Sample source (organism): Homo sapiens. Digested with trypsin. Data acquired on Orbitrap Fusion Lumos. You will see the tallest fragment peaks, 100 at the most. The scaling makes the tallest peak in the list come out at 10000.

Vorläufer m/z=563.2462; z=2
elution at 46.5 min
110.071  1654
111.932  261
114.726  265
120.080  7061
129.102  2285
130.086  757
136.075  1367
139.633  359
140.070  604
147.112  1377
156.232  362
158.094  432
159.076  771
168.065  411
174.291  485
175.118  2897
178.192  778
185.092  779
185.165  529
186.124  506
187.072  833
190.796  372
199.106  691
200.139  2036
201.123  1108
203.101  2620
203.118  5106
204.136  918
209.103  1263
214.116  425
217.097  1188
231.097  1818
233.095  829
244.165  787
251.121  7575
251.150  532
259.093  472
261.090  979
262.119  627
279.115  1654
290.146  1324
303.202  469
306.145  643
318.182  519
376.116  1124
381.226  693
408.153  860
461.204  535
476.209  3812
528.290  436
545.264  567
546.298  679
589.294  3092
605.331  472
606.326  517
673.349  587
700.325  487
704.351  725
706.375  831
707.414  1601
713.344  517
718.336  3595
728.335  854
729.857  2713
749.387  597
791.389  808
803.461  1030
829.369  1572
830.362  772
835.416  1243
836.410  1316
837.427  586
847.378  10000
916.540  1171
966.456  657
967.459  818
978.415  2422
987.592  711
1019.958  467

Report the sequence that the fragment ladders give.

The neutral mass is 1124.478 Da for the 2+ precursor at m/z 563.2462.

Reading the y ions from the C-terminus, with water plus a proton (19.018) as the start:
y1 175.118: +156.100 = R
y2 290.146: +115.028 = D
y? 476.209: +186.063 = a gap (could be W, or A + D, or E + G, in either order)
y? 589.294: +113.085 = L/I
y? 718.336: +129.042 = E
y? 847.378: +129.042 = E
y? 978.415: +131.037 = M
Going from the last y ion to the whole peptide (MH+): 147.07 = F

b series, read from the N-terminus, starting from a proton (1.007):
b2 279.115: +278.108 = a gap (could be D + Y, or F + M, in either order)
b3 408.153: +129.038 = E

These singly charged ions give only part of the sequence: FMEEL{186.063}DR. I and L are not distinguished.

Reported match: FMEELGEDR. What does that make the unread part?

The gap of 186.063 is GE, calculated 186.064.
Peptide mass: 1124.481 Da (calculated).

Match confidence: 0.99
Peaks accounted for: y7 (847.378) | a2 (251.121) | imm. F (120.080) | y4 (476.209) | y6 (718.336) | y5 (589.294) | y1 (175.118) | y8 (978.415) | internal EE-CO (231.097) | b2 (279.115) | y7-H2O (829.369) | y2 (290.146) | internal ME (261.090) | b3 (408.153) | internal GE (187.072) | internal ME-CO (233.095) | internal GE-CO (159.076) | y6-H2O (700.325) | internal EE (259.093) | y1-NH3 (158.094)